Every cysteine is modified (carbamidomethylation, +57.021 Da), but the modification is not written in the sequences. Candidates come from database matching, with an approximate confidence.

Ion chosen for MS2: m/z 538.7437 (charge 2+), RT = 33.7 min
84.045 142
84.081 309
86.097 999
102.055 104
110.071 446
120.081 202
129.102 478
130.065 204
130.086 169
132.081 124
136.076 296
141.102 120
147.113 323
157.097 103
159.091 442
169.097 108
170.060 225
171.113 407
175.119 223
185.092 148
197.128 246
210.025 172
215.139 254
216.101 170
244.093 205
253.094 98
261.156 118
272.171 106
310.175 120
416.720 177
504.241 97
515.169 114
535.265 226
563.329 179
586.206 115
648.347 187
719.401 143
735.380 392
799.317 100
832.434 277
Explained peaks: 147.113 is y1, 261.156 is y2, 504.241 is y4, 129.102 is y1-H2O, 130.086 is y1-NH3, 799.317 is b6-NH3, 84.045 is imm. E-H2O, 84.081 is imm. K-NH3, 102.055 is imm. E, 159.091 is imm. W
Proposed peptide: WEAWNENK
Match probability: 90%
Calculated mass: 1075.4723 Da | Bonds covered: 3 of 7 | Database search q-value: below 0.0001 | Organism: Ovis aries | Observed mass: 1075.473 Da
Looks chimeric with: LGAPSITCVR, 2+, precursor 537.29. Ions: 171.113 is b2, 175.119 is y1, 535.265 is y4, 648.347 is y5, 735.380 is y6, 832.434 is y7

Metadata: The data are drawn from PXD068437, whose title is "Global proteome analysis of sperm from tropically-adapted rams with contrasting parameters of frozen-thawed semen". Sample organism: Ovis aries. The sample: strain: hair sheep. The digest was prepared with trypsin. The measurements were made on Q Exactive Plus.